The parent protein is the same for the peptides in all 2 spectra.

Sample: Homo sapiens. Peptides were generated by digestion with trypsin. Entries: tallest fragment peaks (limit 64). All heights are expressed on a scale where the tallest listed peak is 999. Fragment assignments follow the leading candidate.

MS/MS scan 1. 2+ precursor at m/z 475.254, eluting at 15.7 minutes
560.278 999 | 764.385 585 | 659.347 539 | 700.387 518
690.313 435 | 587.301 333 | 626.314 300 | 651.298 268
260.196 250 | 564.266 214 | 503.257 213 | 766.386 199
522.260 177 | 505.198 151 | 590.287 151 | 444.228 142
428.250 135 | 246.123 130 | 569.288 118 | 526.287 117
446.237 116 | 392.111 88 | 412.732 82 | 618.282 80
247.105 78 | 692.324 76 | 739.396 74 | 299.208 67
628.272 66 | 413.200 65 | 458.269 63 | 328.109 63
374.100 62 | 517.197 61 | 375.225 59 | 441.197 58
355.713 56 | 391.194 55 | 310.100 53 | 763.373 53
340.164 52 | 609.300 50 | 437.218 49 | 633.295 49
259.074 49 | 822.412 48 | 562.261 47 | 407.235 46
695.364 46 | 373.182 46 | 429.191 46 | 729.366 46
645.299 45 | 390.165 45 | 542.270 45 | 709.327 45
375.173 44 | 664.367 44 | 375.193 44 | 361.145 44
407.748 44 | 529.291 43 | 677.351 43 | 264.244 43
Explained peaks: 260.196 y2+ +LK, 375.225 y3+ +D, 522.260 y4+ +M[+15.9949], 651.298 y5+ +E, 764.385 y6+ +L, 299.208 b2+ +[+57.0215]-KL, 428.250 b3+ +E, 690.313 b5+ +M[+15.9949]D, 587.301 y5-CH4SO+, 633.295 y5-H2O+, 700.387 y6-CH4SO+, 626.314 b5-CH4SO+, 739.396 b6-CH4SO+, 374.100 int. EM[+15.9949]D-H2O, 392.111 int. EM[+15.9949]D, 505.198 int. LEM[+15.9949]D
Rank 1: [+57.0215]-KLEM[+15.9949]DLK (prob. 85%)

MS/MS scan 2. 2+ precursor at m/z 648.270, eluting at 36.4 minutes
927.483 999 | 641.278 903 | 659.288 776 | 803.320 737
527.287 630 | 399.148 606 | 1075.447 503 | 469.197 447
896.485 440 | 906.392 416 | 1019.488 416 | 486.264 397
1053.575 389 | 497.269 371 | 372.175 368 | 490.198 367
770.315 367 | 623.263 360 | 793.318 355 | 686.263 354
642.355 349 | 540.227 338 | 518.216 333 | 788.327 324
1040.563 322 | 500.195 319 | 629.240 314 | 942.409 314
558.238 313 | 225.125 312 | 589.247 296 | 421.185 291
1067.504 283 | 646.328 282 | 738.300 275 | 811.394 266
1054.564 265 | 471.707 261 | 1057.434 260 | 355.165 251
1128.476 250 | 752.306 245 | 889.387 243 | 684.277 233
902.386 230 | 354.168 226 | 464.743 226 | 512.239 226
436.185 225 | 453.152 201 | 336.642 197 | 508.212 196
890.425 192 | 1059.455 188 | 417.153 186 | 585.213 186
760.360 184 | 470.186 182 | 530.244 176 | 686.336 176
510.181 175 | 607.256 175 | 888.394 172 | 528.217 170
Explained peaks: 508.212 y5+, 738.300 y7+ +TE, 372.175 b3+ +ELE, 558.238 b5+ +DA, 659.288 b6+ +T, 788.327 b7+ +E, 889.387 b8+ +T, 1075.447 b10+ +AD, 490.198 y5-H2O+, 225.125 b2-H2O+, 354.168 b3-H2O+, 469.197 b4-H2O+, 540.227 b5-H2O+, 641.278 b6-H2O+, 770.315 b7-H2O+, 942.409 b9-H2O+, 1057.434 b10-H2O+, 1128.476 b11-H2O+, 530.244 a5+
Rank 1: ELEDATETADAM (prob. 99%)

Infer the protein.
Myosin-9 (MYH9, P35579).